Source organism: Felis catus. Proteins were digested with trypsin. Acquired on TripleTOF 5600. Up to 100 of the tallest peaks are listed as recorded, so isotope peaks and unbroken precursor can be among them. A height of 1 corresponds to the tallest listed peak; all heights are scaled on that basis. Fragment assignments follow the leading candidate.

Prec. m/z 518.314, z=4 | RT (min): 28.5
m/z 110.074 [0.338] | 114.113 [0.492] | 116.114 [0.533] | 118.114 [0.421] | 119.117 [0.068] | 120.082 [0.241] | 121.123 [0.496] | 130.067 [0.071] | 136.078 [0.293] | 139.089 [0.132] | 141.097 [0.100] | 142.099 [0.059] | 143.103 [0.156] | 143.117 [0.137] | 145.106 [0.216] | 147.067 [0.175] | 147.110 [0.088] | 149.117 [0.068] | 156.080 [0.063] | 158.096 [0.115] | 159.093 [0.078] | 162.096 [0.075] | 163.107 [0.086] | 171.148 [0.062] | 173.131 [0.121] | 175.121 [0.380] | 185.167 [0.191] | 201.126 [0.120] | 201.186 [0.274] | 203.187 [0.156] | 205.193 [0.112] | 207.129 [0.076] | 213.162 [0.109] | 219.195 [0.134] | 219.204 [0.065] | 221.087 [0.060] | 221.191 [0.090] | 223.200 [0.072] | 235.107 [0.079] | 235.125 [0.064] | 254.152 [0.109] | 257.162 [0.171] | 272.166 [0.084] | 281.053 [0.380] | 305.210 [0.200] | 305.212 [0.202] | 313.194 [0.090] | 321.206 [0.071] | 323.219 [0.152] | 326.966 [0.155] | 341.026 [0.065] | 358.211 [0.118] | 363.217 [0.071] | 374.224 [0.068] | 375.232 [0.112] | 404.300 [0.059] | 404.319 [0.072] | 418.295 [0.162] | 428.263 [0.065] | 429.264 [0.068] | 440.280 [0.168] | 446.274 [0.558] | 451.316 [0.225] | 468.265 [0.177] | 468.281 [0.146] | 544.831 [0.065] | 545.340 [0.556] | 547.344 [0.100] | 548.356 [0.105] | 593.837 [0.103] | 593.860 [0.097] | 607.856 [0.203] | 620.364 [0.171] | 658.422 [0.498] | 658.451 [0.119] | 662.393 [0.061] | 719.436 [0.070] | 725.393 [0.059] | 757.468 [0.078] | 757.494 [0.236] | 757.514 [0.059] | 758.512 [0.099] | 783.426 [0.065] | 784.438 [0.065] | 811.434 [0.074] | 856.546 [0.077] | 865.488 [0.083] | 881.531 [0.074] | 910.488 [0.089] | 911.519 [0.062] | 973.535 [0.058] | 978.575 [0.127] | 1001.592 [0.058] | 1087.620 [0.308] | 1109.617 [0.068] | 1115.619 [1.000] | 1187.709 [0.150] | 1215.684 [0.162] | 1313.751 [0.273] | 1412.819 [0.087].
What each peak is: y1 +R (175.121); y3 +TV (375.232); y4 +A (446.274); y5 +V (545.340); y6 +L (658.422); y7 +V (757.494); y8 +V (856.546); b1 +[+304.2054]-Y (468.281); b5 (881.531); b6 +P (978.575); b7 +H (1115.619); b8²⁺ +V (607.856); b9 +V (1313.751); b10 +V (1412.819); y2-NH3 (257.162); y3-NH3 (358.211); y4-H2O (428.263); y6-NH3²⁺ (321.206); a1 (440.280); imm H (110.074); imm Y (136.078); tag ion (305.212); reporter (114.113); reporter (116.114); reporter (118.114); reporter (119.117)
Assignment: [+304.2054]-YSGLRPHVVVLVATVR (99%)
Chemical formula: C88[13C]7H160N27[15N]O23
Theoretical neutral mass: 2069.2416 Da
Intensity explained: 46%
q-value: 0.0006
Stretches of unproven order: S2-R5, T14-V15